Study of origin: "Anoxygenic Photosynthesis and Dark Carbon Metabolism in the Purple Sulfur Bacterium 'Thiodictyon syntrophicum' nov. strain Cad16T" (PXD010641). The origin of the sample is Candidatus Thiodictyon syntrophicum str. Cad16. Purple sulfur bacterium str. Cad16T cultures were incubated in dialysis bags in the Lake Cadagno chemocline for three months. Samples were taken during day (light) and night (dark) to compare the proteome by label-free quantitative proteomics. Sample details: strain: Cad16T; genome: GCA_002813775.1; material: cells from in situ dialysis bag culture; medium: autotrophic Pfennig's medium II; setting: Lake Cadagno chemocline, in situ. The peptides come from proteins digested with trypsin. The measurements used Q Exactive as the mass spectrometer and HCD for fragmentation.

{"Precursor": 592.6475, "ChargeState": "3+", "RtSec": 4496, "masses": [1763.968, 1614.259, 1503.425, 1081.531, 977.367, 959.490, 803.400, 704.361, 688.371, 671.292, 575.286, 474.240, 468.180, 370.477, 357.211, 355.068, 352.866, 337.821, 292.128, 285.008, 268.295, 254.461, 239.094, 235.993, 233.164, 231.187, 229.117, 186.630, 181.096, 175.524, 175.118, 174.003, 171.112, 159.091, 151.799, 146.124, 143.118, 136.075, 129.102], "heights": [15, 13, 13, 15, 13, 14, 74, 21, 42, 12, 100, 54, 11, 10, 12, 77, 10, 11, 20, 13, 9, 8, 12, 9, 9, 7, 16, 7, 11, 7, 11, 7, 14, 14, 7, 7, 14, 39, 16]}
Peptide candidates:
1. AVYQIEIGVDITNANR [99%]
PTMs: none
Calculated monoisotopic mass: 1774.9214 Da
Error: -0.4 ppm
Explained intensity: 54%
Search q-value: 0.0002
Observed mass: 1774.921 Da
Residues the ladder does not order: A1-V2, Y3-E6, G8-V9, N13-N15
Ions assigned:
175.118 → y1
474.240 → y4
575.286 → y5
688.371 → y6
803.400 → y7
959.490 → y9
171.112 → b2
704.361 → b6
143.118 → a2
229.117 → int. DI
292.128 → int. YQ
136.075 → Imm-Y